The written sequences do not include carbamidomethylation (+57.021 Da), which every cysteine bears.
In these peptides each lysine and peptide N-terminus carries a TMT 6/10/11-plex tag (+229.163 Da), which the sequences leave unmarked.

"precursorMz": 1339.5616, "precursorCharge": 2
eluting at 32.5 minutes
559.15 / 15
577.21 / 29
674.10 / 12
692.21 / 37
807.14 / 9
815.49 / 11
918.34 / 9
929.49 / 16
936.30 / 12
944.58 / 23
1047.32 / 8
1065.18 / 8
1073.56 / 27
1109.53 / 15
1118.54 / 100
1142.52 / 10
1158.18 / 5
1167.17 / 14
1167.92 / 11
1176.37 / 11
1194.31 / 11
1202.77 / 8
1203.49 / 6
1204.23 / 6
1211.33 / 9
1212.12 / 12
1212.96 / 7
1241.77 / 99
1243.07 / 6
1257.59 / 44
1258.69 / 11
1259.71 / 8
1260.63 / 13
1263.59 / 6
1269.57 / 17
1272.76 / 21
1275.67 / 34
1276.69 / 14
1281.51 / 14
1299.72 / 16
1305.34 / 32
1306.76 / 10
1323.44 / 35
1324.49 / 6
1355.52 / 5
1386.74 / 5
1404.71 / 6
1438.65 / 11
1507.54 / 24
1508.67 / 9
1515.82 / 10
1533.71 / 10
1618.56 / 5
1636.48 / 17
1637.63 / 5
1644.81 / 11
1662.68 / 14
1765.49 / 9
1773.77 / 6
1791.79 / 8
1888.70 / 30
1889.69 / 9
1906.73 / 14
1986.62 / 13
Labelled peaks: 577.21: y5 | 692.21: y6 +D | 807.14: y7 +D | 936.30: y8 +E | 1194.31: y10 +EE | 1323.44: y11 +E | 1438.65: y12 +D | 815.49: b3 +DIK | 944.58: b4 +E | 1073.56: b5 +E | 1355.52: b7 +S[Phospho]D | 559.15: y5-H2O | 918.34: y8-H2O | 1047.32: y9-H2O | 1176.37: y10-H2O | 1507.54: y13-H3PO4 | 1636.48: y14-H3PO4 | 1765.49: y15-H3PO4 | 1118.54: y17-H3PO4^2 | 1142.52: b6-H3PO4 | 1257.59: b7-H3PO4 | 1386.74: b8-H3PO4 | 1515.82: b9-H3PO4 | 1644.81: b10-H3PO4 | 1773.77: b11-H3PO4 | 1888.70: b12-H3PO4 | 1203.49: b17-H3PO4^2 | 1258.69: b7-H3PO4 iso1 | 1324.49: y11 iso1 | 1508.67: y13-H3PO4 iso1 | 1637.63: y14-H3PO4 iso1 | 1889.69: b12-H3PO4 iso1
Plausible peptides:
1. DIKEES[Phospho]DEEEEDDEESGR, 90%
2. DIKEESDEEEEDDEES[Phospho]GR, 5%
The fragments leave the site open.
Mods: phosphorylation on S6; Elemental formula: C98[13C]8H167N24[15N]2O52P; Monoisotopic mass: 2677.1169 Da; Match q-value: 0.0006; Observed mass: 2677.109 Da; Stretches of unproven order: D1-K3, E14-R18

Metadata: Derived from Homo sapiens. Recorded for this sample: strain: HEK293T; material: cells; extract: phosphopeptide enrichment (Fe-NTA); fraction: 1. For digestion, trypsin was used. Setup: Orbitrap Fusion Lumos, CID. Fragment m/z values are accurate only to about 0.5.